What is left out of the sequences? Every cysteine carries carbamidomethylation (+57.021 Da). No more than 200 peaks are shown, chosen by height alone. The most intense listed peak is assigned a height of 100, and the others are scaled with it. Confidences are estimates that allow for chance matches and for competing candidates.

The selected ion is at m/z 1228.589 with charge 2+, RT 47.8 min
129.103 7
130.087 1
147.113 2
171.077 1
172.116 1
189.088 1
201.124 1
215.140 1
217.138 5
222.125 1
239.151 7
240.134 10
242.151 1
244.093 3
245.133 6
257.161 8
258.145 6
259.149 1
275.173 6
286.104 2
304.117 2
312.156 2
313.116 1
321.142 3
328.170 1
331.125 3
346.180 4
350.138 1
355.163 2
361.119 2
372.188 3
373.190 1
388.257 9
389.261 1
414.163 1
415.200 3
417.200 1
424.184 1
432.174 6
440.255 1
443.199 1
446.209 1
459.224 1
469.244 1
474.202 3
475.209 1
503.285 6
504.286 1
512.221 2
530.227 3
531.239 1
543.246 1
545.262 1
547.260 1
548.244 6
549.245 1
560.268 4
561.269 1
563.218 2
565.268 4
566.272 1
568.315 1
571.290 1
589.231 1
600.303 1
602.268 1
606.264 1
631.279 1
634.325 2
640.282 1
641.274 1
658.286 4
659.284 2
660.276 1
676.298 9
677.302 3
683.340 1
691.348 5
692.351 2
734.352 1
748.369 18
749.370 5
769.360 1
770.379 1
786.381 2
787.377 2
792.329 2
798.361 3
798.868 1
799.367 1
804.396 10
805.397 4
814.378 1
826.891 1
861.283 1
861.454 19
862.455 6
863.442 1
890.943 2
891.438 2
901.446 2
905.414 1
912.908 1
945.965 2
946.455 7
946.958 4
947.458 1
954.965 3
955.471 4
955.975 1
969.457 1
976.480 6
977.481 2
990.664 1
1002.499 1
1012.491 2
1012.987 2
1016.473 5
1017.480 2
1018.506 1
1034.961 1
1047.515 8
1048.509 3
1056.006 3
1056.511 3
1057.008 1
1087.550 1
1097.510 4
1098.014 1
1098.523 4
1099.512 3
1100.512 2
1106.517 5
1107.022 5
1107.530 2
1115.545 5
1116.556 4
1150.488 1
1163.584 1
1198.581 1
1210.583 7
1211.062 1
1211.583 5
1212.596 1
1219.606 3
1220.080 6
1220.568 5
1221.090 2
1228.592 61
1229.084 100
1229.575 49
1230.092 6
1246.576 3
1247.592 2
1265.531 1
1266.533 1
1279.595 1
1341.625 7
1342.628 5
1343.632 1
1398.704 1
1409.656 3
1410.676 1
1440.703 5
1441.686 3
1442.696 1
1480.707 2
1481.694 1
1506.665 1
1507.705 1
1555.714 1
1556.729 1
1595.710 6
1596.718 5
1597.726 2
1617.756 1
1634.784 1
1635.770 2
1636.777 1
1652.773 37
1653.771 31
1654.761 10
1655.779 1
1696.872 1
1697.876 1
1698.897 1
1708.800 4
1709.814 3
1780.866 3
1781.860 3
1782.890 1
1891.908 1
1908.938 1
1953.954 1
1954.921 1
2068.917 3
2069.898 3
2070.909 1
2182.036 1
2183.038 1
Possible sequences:
* MLTSDQKPDVMYADIGGMDIQK: firm
Mods: none; Explained intensity: 79%; Backbone bonds with an ion: 20 of 21; Source protein: 26S proteasome regulatory subunit 6B (PSMC4, P43686); Organism: Homo sapiens; Precursor neutral mass: 2455.163 Da
Labelled peaks: 129.103 y1-H2O; 130.087 y1-NH3; 147.113 y1; 171.077 int(TS-H2O); 189.088 int(TS); 215.140 int(LT); 217.138 a2; 242.151 int(IQ); 244.093 int(DQ); 245.133 b2; 257.161 y2-H2O; 258.145 y2-NH3; 259.149 y2-NH3 13C; 275.173 y2; 286.104 int(TSD-H2O); 304.117 int(TSD); 312.156 int(PDV); 313.116 int(SDQ-H2O); 328.170 b3-H2O; 331.125 int(SDQ); 346.180 b3; 350.138 int(YAD); 361.119 int(GGMD); 372.188 int(DQK); 373.190 int(DQK) 13C; 388.257 y3; 389.261 y3 13C; 415.200 b4-H2O; 417.200 int(LTSD); 432.174 int(TSDQ); 440.255 int(KPDV); 443.199 int(PDVM); 459.224 int(SDQK); 469.244 int(DQKP); 503.285 y4; 504.286 y4 13C; 530.227 b5-H2O; 548.244 b5; 549.245 b5 13C; 606.264 int(PDVMY); 634.325 y5; 658.286 b6-H2O; 659.284 b6-H2O 13C; 676.298 b6; 677.302 int(PDVMYA); 691.348 y6; 692.351 y6 13C; 748.369 y7; 749.370 y7 13C; 769.360 y14-H2O^2; 786.381 b7-H2O; 798.361 b14^2; 798.868 b14^2 13C; 799.367 b14^2 13C2; 804.396 b7; 805.397 b7 13C; 826.891 y15^2; 861.454 y8; 862.455 y8 13C; 890.943 y16^2; 891.438 y16^2 13C; 901.446 b8; 945.965 y17-H2O^2; 946.455 y17-NH3^2; 946.958 y17-NH3^2 13C; 947.458 y17-NH3^2 13C2; 954.965 y17^2; 955.471 y17^2 13C; 955.975 y17^2 13C2; 976.480 y9; 977.481 y9 13C; 1012.491 y18^2; 1012.987 y18^2 13C; 1016.473 b9; 1017.480 b9 13C; 1034.961 b19^2; 1047.515 y10; 1048.509 y10 13C; 1056.006 y19^2; 1056.511 y19^2 13C; 1057.008 y19^2 13C2; 1087.550 a10; 1097.510 y20-H2O^2; 1098.014 y20-H2O^2 13C; 1098.523 b10-NH3; 1106.517 y20^2; 1107.022 y20^2 13C; 1107.530 y20^2 13C2; 1115.545 b10; 1116.556 b10 13C; 1210.583 y11; 1211.583 y11 13C; 1212.596 y11 13C2; 1220.080 precursor-NH3^2; 1228.592 precursor^2; 1229.084 precursor^2 13C; 1246.576 b11; 1341.625 y12; 1342.628 y12 13C; 1343.632 y12 13C2; 1409.656 b12; 1440.703 y13; 1555.714 y14; 1556.729 y14 13C; 1595.710 b14; 1596.718 b14 13C; 1597.726 b14 13C2; 1652.773 y15; 1653.771 y15 13C; 1654.761 y15 13C2; 1708.800 b15; 1709.814 b15 13C; 1780.866 y16; 1781.860 y16 13C; 1891.908 y17-NH3; 1908.938 y17; 2068.917 b19

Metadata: Organism of origin: Homo sapiens. How were the ions fragmented? By HCD.